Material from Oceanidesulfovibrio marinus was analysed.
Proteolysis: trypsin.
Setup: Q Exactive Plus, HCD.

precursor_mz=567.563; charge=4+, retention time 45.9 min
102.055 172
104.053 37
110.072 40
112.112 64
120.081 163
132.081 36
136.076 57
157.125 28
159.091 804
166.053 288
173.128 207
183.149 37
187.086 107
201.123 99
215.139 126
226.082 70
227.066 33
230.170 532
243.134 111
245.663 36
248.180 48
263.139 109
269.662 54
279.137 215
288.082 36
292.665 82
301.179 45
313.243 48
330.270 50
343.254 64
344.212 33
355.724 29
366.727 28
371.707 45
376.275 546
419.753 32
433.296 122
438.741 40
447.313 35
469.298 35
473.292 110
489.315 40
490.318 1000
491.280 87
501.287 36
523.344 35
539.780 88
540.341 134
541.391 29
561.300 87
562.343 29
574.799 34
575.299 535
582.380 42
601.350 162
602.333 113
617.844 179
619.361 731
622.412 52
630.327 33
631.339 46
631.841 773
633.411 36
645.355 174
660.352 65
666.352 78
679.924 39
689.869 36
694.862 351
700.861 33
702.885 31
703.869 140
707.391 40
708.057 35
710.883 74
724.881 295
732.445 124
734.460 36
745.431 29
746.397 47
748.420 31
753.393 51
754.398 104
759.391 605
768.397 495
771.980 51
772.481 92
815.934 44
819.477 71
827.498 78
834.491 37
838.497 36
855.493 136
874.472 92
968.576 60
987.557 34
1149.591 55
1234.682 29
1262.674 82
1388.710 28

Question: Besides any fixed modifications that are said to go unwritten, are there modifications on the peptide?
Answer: Yes, namely a TMT 6/10/11-plex tag on the N-terminus and a TMT 6/10/11-plex tag on K15.

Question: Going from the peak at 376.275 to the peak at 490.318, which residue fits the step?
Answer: The residue mass of asparagine (N) is 114.043, which matches the gap of 114.043.

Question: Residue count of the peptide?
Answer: 15 amino acid residues.

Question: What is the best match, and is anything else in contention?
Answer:
#1 (tmt)-YTRPEMAALWSLENK(tmt) 99%

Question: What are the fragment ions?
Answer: Imm-E (102.055), Imm-M (104.053), Imm-Y (136.076), Imm-W (159.091), int(SL-CO) (173.128), int(SL) (201.123), int(LE-CO) (215.139), whole tag (230.170), int(LE) (243.134), y2^2 (245.663), y3-H2O^2 (301.179), y4^2 (366.727), y1 (376.275), b5^2 (438.741), y2-NH3 (473.292), y2 (490.318), b7^2 (539.780), b8^2 (575.299), y3-H2O (601.350), y3-NH3 (602.333), y3 (619.361), b9^2 (631.841), b10^2 (724.881), y4 (732.445), b11-H2O^2 (759.391), b11^2 (768.397), b12-H2O^2 (815.934), y5 (819.477), b8 (1149.591), a9 (1234.682), b9 (1262.674)

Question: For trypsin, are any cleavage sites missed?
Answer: Zero.

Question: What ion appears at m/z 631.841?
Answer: The peak at m/z 631.841 is the ion b9^2, which here means the first 9 residues (YTRPEMAAL), charge 2+.

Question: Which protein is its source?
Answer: Adenylosuccinate lyase (DQK91_03255, A0A6P1ZMV8), residues 5 to 19.